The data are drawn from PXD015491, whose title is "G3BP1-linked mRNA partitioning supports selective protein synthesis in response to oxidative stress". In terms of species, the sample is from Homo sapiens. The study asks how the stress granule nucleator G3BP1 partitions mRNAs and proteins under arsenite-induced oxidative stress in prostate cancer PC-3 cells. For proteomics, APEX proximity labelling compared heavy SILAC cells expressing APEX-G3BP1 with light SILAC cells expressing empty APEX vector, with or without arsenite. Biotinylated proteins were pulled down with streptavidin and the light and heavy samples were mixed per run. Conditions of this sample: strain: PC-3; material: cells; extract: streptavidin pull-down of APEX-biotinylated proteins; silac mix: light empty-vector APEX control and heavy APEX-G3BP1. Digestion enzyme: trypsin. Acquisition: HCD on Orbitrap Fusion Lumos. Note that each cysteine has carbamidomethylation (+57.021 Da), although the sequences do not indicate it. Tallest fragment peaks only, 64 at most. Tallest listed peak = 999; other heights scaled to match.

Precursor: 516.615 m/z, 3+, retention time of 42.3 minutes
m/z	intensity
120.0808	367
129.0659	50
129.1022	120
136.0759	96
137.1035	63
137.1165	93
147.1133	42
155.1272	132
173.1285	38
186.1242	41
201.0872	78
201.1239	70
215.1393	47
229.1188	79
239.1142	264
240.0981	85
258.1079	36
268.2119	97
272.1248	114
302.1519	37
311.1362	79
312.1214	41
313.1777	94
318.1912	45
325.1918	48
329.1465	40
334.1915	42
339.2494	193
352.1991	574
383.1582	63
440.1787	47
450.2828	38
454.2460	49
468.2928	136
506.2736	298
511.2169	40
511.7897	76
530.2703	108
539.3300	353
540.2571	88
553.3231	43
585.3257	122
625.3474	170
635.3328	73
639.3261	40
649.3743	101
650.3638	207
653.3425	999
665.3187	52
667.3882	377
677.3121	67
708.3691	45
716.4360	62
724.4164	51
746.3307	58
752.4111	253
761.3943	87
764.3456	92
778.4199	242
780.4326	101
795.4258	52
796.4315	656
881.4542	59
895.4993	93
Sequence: THLPGFVEQAEALK[+8.0142]
Reliability: very high, 99%
Mods: a heavy SILAC label on K14
Chemical formula: C64[13C]6H110N16[15N]2O21
Bonds covered: 11 of 13
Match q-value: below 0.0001
Protein's organism: Homo sapiens
Assigned peaks:
155.1272	y1
268.2119	y2
339.2494	y3
468.2928	y4
539.3300	y5
667.3882	y6
796.4315	y7
895.4993	y8
239.1142	b2
352.1991	b3
506.2736	b5
653.3425	b6
752.4111	b7
881.4542	b8
137.1165	y1-H2O
450.2828	y4-H2O
649.3743	y6-H2O
650.3638	y6-NH3
325.1918	y6-H2O^2
778.4199	y7-H2O
635.3328	b6-H2O
625.3474	a6
724.4164	a7
201.0872	AE internal
201.1239	VE-CO internal
229.1188	VE internal
240.0981	EQ-H2O internal
258.1079	EQ internal
272.1248	AEA internal
302.1519	PGF internal
311.1362	EQA-H2O internal
329.1465	EQA internal
120.0808	imm F